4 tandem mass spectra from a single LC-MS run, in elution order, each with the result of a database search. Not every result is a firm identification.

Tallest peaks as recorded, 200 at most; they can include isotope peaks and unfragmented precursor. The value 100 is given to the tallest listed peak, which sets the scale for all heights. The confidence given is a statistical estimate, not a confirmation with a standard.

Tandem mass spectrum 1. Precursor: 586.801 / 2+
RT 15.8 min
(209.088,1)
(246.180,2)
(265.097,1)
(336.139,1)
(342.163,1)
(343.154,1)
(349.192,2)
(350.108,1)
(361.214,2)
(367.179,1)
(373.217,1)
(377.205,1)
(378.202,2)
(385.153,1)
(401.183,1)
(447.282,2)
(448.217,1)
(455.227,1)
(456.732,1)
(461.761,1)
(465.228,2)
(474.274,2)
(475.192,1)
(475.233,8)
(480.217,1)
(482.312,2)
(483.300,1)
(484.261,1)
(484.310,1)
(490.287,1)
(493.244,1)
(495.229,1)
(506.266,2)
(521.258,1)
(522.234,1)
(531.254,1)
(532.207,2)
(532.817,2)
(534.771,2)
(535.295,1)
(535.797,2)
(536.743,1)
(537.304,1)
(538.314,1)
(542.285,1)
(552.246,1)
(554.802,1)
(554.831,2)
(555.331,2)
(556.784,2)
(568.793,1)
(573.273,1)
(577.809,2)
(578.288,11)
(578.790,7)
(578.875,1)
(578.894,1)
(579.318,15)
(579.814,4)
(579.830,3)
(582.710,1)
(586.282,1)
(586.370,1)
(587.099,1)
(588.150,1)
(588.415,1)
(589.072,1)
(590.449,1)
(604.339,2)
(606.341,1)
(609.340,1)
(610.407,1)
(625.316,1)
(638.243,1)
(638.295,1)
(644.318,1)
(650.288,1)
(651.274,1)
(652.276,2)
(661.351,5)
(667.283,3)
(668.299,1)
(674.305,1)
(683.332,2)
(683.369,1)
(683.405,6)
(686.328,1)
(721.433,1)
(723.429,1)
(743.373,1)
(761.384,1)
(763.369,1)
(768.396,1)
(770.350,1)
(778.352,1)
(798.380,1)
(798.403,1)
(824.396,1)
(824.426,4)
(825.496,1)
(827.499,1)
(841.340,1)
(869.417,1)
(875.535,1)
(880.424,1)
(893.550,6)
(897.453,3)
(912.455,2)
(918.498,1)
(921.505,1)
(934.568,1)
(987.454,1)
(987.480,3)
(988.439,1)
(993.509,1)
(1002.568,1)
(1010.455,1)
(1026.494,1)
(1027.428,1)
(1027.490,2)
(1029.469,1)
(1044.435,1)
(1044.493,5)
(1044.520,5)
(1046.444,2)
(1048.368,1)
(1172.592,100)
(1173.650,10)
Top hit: KGYYGNLTEK
Posterior probability: 99%
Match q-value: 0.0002; From protein: Small ribosomal subunit protein uS4 (rpsD, B8H053); Location: 59-68
Interpreted peaks:
ion	m/z
p	1172.592
p-NH3²⁺	578.288
p-NH3²⁺ iso1	578.790
y(9)	1044.493
y(6)	661.351
y(7)	824.426
y(8)	987.480
b(8)	897.453
y(9)-NH3	1027.490
b(3)	349.192
p-H2O²⁺	577.809
y(5)	604.339
y(3)	377.205
b(5)-NH3	552.246
y(4)	490.287
b(9)	1026.494
y(6)-NH3	644.318
b(4)-NH3	495.229
b(8)-NH3	880.424
b(6)²⁺	342.163

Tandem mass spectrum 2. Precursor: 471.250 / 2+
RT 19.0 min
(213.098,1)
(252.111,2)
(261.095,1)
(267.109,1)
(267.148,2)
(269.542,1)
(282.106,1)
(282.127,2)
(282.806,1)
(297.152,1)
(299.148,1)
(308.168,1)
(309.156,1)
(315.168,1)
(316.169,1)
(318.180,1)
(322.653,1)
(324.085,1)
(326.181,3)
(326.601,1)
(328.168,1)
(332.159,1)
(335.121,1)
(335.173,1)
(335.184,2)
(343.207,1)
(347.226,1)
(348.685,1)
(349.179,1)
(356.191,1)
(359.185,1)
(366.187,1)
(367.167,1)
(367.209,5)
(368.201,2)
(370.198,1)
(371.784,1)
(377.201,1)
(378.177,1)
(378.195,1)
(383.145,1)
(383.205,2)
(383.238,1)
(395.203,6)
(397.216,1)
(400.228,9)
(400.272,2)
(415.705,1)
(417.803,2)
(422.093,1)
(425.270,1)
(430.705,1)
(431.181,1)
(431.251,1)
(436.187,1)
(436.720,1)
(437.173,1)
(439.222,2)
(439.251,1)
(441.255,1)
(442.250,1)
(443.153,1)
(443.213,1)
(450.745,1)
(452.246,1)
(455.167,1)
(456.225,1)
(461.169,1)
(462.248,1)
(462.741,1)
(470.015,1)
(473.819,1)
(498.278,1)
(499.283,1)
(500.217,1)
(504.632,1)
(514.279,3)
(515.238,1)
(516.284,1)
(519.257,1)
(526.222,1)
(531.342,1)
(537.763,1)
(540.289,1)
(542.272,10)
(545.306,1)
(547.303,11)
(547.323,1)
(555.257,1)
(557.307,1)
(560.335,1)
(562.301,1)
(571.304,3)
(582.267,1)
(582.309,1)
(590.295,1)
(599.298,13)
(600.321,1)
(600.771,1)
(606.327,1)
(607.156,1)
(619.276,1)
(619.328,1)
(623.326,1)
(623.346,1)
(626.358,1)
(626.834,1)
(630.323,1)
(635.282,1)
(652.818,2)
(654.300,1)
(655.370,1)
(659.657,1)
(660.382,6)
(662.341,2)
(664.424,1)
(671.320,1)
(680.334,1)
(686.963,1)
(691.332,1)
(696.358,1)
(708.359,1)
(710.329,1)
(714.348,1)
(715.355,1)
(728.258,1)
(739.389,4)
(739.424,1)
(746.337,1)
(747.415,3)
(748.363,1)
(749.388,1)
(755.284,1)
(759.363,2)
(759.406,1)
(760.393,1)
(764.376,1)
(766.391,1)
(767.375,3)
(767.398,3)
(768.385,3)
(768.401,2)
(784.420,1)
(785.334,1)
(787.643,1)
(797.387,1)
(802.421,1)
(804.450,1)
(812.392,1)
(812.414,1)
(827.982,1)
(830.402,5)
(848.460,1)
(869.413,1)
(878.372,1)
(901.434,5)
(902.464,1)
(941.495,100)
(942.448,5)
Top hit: H(+57.02)SLFGPAR
Posterior probability: 80%
Not ruled out: (+57.02)-HSLFGPAR [10%]
From protein: TonB-dependent outer membrane receptor ChvT (chvT, A0A0H3CCA6); Location: 476-483
Interpreted peaks (top candidate):
ion	m/z
p	941.495
b(5)	599.298
y(5)	547.303
b(4)	542.272
y(4)	400.228
b(3)	395.203
y(6)	660.382
a(3)	367.209
a(7)	739.389
y(3)-NH3	326.181
b(7)	767.375
y(7)	747.415
b(7) iso1	768.385
a(4)	514.279
y(4)-NH3	383.205
p-NH3²⁺	462.741
b(6)	696.358
int. LFG	318.180
y(3)	343.207
p-H2O²⁺	462.248

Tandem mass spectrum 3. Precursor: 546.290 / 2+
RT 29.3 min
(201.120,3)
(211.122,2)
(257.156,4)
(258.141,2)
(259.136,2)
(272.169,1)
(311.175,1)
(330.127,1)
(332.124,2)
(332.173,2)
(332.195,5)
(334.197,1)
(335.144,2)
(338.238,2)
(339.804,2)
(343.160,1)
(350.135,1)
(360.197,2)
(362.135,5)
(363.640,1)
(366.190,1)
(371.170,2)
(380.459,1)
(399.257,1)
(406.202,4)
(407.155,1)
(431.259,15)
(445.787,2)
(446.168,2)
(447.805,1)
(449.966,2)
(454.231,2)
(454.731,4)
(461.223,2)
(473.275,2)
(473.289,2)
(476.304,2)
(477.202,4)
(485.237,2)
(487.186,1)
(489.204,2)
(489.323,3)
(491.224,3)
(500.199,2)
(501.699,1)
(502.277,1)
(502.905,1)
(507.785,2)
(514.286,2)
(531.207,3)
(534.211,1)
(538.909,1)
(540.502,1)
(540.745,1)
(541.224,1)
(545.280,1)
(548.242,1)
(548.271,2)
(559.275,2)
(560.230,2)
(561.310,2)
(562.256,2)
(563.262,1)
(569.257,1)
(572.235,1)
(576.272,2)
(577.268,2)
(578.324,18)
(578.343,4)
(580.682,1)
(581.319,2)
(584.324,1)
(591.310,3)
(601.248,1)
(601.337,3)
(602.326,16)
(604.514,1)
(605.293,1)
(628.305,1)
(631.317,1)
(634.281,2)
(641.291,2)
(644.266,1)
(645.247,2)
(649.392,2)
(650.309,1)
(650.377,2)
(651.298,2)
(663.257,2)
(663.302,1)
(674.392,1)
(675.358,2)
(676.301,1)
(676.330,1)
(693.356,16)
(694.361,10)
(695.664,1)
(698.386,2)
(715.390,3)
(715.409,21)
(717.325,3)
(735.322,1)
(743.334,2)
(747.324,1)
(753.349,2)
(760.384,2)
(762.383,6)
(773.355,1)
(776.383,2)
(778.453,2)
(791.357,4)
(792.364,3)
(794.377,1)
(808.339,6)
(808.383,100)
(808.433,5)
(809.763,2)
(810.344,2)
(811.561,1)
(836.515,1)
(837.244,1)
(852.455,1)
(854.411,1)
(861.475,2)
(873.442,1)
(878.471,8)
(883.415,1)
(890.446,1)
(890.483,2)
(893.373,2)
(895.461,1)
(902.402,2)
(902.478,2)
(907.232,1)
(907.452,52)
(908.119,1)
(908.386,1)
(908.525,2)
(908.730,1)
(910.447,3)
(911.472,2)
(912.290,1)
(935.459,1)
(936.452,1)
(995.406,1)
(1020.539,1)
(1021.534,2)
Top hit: ALVN(+0.98)DFVGQK
Posterior probability: 99%
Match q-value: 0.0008; From protein: Methylglutaconyl-CoA hydratase (CCNA_02251, A0A0H3CA75); Location: 231-240
Interpreted peaks:
ion	m/z
y(7)	808.383
y(8)	907.452
y(5)	578.324
y(6)	693.356
y(4)	431.259
y(6) iso1	694.361
y(3)	332.195
y(7)-NH3	791.357
y(7)-NH3 iso1	792.364
y(2)-NH3	258.141
y(8)²⁺	454.231
y(5)-NH3	561.310
y(6)-H2O	675.358
b(7)	760.384
int. VN(+0.98)D	330.127
y(6)-NH3	676.330
y(9)	1020.539

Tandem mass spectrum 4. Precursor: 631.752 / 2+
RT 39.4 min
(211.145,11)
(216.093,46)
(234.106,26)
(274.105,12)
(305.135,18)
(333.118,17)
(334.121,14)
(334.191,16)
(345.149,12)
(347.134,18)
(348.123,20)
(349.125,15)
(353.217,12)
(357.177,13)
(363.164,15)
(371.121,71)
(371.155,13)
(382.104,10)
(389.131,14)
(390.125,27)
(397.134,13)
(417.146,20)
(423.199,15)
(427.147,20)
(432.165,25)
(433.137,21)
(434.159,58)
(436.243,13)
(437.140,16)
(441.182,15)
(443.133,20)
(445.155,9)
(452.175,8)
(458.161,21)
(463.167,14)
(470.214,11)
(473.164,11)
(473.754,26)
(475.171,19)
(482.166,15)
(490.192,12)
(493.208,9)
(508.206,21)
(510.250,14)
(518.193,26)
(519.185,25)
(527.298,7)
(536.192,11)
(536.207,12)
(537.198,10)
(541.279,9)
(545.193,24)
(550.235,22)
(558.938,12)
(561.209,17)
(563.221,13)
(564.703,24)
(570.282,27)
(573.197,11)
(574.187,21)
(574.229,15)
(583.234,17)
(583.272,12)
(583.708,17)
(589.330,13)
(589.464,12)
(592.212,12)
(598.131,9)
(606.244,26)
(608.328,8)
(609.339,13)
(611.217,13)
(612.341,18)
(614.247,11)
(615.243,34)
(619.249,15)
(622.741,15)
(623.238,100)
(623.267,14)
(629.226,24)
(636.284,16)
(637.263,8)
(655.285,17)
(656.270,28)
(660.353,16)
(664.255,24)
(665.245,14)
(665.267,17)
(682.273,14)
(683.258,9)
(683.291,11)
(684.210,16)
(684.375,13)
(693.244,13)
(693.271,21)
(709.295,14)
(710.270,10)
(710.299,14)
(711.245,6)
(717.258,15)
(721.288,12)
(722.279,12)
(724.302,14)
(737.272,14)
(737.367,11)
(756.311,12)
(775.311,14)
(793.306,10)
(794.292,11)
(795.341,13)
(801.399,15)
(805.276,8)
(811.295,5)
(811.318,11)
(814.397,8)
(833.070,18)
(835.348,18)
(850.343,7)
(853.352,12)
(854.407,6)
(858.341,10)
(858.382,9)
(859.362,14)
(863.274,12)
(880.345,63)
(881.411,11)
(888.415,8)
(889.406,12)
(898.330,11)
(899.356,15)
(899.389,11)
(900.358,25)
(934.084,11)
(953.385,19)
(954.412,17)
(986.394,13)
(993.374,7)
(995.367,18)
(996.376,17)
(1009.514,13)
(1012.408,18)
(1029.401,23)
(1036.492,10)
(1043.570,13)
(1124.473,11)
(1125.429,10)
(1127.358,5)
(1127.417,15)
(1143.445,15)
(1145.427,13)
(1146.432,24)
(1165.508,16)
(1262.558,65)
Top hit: TN(+0.98)GDFFQSMNT
Posterior probability: 40%
Interpreted peaks:
ion	m/z
p-NH3²⁺	623.238
b(4)-H2O	371.121
b(8)-H2O	880.345
b(5)-H2O	518.193
y(2)	234.106
b(9)	1029.401
y(3)-NH3	348.123
b(10)	1143.445
b(4)	389.131
y(6)-H2O	709.295
b(3)	274.105
b(10)-H2O	1125.429

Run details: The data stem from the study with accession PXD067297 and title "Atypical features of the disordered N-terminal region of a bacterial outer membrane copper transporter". The material is from Caulobacter vibrioides NA1000. Sample details: strain: NA1000; medium: PYE. The proteins had been digested by trypsin. Spectrometer: timsTOF Pro.